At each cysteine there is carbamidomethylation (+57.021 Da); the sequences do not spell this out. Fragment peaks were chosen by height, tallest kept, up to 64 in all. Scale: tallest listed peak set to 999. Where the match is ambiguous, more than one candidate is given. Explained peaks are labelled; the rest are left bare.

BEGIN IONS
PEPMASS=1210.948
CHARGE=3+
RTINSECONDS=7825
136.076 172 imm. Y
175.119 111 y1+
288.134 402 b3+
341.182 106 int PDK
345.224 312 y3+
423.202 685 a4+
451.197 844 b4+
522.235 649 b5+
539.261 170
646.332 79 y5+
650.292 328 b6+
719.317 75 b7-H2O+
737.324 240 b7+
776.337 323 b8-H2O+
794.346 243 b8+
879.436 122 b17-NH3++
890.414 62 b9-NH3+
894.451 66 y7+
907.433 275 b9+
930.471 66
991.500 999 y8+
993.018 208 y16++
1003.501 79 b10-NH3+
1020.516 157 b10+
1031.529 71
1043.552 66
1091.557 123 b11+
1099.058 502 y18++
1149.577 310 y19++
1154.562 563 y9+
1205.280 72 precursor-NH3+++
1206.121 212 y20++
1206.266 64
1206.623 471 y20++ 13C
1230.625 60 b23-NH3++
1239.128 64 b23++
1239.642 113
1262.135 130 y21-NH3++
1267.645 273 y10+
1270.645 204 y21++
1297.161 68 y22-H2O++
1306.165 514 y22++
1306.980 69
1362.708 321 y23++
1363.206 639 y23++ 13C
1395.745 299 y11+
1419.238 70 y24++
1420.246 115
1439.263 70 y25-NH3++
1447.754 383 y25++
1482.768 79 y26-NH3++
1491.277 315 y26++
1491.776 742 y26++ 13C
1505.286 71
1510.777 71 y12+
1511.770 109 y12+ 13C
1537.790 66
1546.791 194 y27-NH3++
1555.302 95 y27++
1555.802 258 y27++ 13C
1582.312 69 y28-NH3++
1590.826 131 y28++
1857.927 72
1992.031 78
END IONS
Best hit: [+26.0157]-FGGYAQSGLLAEITPDKAFQDKLYPFTWDAVR
Assignment confidence: probable
Modified residues: an acetaldehyde adduct on the N-terminus
Calculated monoisotopic mass: 3629.8195 Da
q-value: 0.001
Taxon: Escherichia coli
Residues whose order the peaks leave open: F1-G3, P15-D16, K17-Q20, F26-T27, W28-D29, A30-V31

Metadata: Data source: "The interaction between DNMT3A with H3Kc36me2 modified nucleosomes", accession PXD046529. The sample derives from Homo sapiens. Enzyme used for proteolysis: trypsin. Spectra from Orbitrap Fusion Lumos.